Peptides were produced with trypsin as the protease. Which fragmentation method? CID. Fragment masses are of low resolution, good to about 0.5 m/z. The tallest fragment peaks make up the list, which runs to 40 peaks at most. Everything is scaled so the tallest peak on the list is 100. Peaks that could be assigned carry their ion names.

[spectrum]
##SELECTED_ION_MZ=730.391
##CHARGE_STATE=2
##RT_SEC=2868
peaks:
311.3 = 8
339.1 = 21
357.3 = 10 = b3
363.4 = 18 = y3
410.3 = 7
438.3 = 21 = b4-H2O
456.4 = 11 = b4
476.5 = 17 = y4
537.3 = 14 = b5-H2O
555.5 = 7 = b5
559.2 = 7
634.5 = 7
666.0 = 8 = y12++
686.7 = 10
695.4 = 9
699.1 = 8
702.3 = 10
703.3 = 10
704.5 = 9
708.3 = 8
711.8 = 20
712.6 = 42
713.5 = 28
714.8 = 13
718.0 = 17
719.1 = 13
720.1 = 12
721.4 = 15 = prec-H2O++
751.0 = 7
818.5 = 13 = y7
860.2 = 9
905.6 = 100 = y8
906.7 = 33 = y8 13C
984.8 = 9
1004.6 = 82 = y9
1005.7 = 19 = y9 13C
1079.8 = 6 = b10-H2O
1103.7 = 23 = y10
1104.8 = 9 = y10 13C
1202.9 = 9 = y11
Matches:
* EQVVVSDNIITSR - 99%
PTMs: none
Chemical formula: C61H106N18O23
Monoisotopic mass: 1458.7678 Da
Bonds covered: 8 of 12
Protein: 4-methyl-5(B-hydroxyethyl)-thiazole monophosphate biosynthesis (SAMN02745229_01015, A0A1M5WDL4)
Protein positions: 146-158
Protein's organism: Butyrivibrio fibrisolvens
Residues whose order the peaks leave open: D7-I9, T11-R13